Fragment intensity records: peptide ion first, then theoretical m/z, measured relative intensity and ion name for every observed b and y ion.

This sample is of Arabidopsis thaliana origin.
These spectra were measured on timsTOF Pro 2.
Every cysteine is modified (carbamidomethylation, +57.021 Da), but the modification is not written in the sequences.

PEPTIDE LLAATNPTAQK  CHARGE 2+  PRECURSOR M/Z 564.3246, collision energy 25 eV
m/z 369.250, Int. 0.35 b4
m/z 470.297, Int. 0.99 b5
m/z 544.309, Int. 0.54 y5
m/z 658.352, Int. 1.00 y6
m/z 759.400, Int. 0.46 y7
m/z 782.441, Int. 0.46 b8
m/z 830.437, Int. 0.35 y8
m/z 901.474, Int. 0.91 y9
m/z 1014.558, Int. 0.67 y10

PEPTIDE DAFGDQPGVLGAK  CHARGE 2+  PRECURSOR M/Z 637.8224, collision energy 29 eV
m/z 334.140, Int. 0.83 b3
m/z 506.188, Int. 0.60 b5
m/z 634.247, Int. 0.90 b6
m/z 641.398, Int. 1.00 y7
m/z 884.484, Int. 0.39 y9
m/z 941.505, Int. 0.70 y10
m/z 1000.473, Int. 0.65 b10

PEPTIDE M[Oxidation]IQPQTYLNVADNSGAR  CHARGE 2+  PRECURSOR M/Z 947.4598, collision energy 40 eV
m/z 261.127, Int. 0.85 b2
m/z 389.185, Int. 0.69 b3
m/z 504.252, Int. 0.73 y5
m/z 614.297, Int. 0.70 b5
m/z 619.279, Int. 0.56 y6
m/z 690.317, Int. 0.27 y7
m/z 715.344, Int. 0.33 b6
m/z 878.408, Int. 0.69 b7
m/z 903.428, Int. 1.00 y9
m/z 1016.512, Int. 0.42 y10
m/z 1408.682, Int. 0.54 y13
m/z 1505.734, Int. 0.52 y14

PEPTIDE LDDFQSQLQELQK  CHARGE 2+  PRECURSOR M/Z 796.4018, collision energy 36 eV
m/z 491.214, Int. 0.68 b4
m/z 517.298, Int. 1.00 y4
m/z 619.272, Int. 0.48 b5
m/z 706.304, Int. 0.57 b6
m/z 758.441, Int. 0.85 y6
m/z 834.363, Int. 0.30 b7
m/z 886.499, Int. 0.65 y7
m/z 973.531, Int. 0.45 y8
m/z 1101.590, Int. 0.51 y9
m/z 1317.632, Int. 0.35 b11

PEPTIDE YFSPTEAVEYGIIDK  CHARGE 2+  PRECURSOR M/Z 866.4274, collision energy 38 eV
m/z 398.171, Int. 1.00 b3
m/z 495.224, Int. 0.52 b4
m/z 545.329, Int. 0.50 y5
m/z 796.351, Int. 0.37 b7
m/z 837.435, Int. 0.27 y7
m/z 1007.541, Int. 0.63 y9
m/z 1470.715, Int. 0.42 b13